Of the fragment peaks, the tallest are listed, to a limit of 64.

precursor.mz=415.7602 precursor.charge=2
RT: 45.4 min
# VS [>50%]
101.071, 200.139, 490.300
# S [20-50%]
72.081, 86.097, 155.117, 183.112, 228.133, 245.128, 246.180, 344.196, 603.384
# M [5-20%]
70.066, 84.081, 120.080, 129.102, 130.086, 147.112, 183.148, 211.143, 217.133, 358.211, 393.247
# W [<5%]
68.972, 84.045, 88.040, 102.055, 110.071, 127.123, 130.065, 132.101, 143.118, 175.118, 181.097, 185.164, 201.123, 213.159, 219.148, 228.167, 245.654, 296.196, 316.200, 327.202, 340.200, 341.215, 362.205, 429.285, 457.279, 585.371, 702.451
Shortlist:
#1 (+57.02)-AVIPFVK, probability 0.85
Modifications: carbamidomethylation on the N-terminus; Monoisotopic mass: 829.5062 Da; Precursor error: -0.4 ppm; Explained intensity: 85%; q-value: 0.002; Organism: Phaeodactylum tricornutum
Fragment ions: 70.066: P immonium, 72.081: V immonium, 84.081: K-NH3 immonium, 86.097: L/I immonium, 101.071: a1, 120.080: F immonium, 129.102: y1-H2O, 130.086: y1-NH3, 147.112: y1, 183.148: internal IP-CO, 185.164: internal VI-CO, 200.139: a2, 211.143: internal IP, 213.159: internal VI, 217.133: internal PF-CO, 228.133: b2, 228.167: y2-H2O, 245.128: internal PF, 245.654: y4²⁺, 246.180: y2, 341.215: b3, 344.196: internal PFV, 358.211: internal IPF, 393.247: y3, 457.279: internal VIPF, 490.300: y4, 603.384: y5, 702.451: y6

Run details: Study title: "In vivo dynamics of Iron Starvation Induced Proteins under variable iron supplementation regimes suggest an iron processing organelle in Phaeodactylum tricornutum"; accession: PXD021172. In terms of species, the sample is from Phaeodactylum tricornutum. Experimental condition: material: cells. Proteins were subjected to digestion with trypsin. Mass spectrometer used: Q Exactive Plus.